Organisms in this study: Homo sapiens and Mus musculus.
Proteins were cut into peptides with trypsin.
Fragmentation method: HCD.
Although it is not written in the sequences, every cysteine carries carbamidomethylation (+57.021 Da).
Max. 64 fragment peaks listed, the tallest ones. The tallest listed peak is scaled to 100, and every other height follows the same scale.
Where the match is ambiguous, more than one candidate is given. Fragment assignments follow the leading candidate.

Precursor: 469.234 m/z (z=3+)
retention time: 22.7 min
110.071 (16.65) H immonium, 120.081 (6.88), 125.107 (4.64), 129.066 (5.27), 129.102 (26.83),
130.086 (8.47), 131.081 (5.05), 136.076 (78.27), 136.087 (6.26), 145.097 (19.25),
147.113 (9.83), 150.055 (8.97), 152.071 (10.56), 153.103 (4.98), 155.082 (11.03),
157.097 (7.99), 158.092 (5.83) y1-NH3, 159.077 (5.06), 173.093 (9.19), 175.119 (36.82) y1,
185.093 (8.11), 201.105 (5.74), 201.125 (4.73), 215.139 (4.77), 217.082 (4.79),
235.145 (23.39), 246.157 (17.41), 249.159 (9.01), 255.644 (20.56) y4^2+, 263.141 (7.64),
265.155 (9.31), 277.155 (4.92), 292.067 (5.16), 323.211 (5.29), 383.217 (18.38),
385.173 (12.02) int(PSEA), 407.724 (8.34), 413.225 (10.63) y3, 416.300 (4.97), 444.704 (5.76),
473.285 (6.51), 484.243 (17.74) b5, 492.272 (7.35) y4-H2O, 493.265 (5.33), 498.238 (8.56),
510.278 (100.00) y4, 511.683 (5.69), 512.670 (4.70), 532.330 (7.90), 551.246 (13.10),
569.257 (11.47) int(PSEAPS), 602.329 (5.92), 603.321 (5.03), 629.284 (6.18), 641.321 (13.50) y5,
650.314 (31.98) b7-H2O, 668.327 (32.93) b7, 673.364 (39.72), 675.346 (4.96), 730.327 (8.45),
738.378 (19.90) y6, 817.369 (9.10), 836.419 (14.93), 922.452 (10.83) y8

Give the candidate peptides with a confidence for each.
VPSEAPSPMPTHR (firm, 99%)

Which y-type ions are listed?
y1, y3, y4, y5, y6 and y8.

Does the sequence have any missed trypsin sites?
No missed sites.

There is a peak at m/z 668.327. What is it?
m/z: 668.327 | Ion: b7 | Description: the first 7 residues (VPSEAPS), charge 1+